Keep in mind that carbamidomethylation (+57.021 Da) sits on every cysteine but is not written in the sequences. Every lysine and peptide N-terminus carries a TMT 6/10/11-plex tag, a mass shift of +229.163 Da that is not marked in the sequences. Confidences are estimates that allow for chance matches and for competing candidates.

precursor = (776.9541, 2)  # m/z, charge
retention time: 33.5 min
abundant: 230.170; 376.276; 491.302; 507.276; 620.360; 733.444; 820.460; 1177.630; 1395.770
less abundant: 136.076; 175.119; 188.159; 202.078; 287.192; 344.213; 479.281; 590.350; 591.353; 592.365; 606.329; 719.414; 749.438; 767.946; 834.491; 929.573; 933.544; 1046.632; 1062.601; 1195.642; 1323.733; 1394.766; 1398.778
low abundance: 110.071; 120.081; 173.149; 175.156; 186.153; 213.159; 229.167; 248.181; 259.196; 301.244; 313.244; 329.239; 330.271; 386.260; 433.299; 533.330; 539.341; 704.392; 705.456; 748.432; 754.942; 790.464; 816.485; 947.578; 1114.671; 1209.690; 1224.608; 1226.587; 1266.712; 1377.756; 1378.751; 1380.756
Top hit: GGYIITIDDK, very high
Elemental formula: C65[13C]8H119N13[15N]2O21 | Calculated monoisotopic mass: 1551.8914 Da | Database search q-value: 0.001 | Source protein: T9SS type A sorting domain-containing protein (EU348_02115, A0A411DI31) | Location: 990-999 | Neutral mass: 1551.894 Da | Residues whose order the peaks leave open: none
Annotated peaks: 230.17 [tag ion], 376.28 [y1], 620.36 [b4], 507.28 [b3], 491.30 [y2], 733.44 [b5], 820.46 [y5], 1177.63 [b9], 1062.60 [b8], 933.54 [y6], 834.49 [b6], 606.33 [y3], 479.28 [a3], 592.37 [a4], 719.41 [y4], 344.21 [b2], 136.08 [immonium Y], 1046.63 [y7], 287.19 [b1], 767.95 [p-H2O(2+)], 929.57 [b7-H2O], 947.58 [b7], 816.49 [b6-H2O], 1266.71 [y9], 1209.69 [y8], 259.20 [a1]

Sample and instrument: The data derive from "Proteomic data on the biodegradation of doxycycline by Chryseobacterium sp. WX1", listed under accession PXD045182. The sample under study is from Chryseobacterium sp. P567. Recorded for this sample: strain: WX1; material: cells; time: 24 h; medium: doxycycline degradation medium. The digest was prepared with trypsin. Setup: Orbitrap Exploris 480, HCD.